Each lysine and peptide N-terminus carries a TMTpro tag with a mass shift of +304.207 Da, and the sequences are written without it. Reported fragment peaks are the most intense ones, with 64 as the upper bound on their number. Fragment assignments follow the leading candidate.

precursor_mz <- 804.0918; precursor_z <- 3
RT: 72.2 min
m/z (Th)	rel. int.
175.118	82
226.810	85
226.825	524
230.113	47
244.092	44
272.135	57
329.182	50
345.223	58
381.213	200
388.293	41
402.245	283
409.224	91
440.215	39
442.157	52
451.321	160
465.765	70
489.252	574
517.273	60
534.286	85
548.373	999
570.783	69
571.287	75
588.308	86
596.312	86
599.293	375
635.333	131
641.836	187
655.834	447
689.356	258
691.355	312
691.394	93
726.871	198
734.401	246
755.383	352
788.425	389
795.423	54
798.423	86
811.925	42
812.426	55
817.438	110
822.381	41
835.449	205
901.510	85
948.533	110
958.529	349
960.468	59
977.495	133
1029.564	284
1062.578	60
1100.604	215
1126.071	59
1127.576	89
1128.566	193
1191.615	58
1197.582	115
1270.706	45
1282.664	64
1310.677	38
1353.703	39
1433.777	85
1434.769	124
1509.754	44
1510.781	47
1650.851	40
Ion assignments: 175.12 -> y1 +R | 402.25 -> y3 +LN | 517.27 -> y4 +D | 588.31 -> y5 +A | 689.36 -> y6 +T | 788.43 -> y7 +V | 901.51 -> y8 +I | 958.53 -> y9 +G | 1029.56 -> y10 +A | 1100.60 -> y11 +A | 1270.71 -> y13 +GL | 1433.78 -> y14 +Y | 381.21 -> b4^2+ | 977.50 -> b6 +TD | 489.25 -> b6^2+ | 570.78 -> b7^2+ +Y | 1197.58 -> b8 +G | 599.29 -> b8^2+ | 655.83 -> b9^2+ +L | 691.36 -> b10^2+ +A | 726.87 -> b11^2+ +A | 1509.75 -> b12 +G | 755.38 -> b12^2+ | 811.93 -> b13^2+ +I | 272.14 -> y2-17 | 571.29 -> y5-17 | 960.47 -> b6-17 | 798.42 -> prec-17^3+ | 812.43 -> b13^2+ iso1 | 1434.77 -> y14 iso1
Best match: RANDTDYGLAAGIVTADLNR (prob. 99%)
Mods: only the fixed ones; Elemental formula: C96[13C]7H169N29[15N]2O35; Monoisotopic mass: 2409.2573 Da; Precursor mass error: -1.5 ppm; Bond coverage: 14 of 19; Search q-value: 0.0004; Stretches of unproven order: R1-D4, T5-D6, L18-N19
Probably co-isolated: GGDTVTLNETDLTQIPK, charge 3, m/z 804.12; its peaks: 451.32 -> y1 | 534.29 -> b3 | 548.37 -> y2 | 635.33 -> b4 | 734.40 -> b5 | 835.45 -> b6 | 948.53 -> b7 | 1062.58 -> b8 | 1191.62 -> b9

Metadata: The peptides result from digestion with trypsin. Which instrument? Orbitrap Fusion Lumos.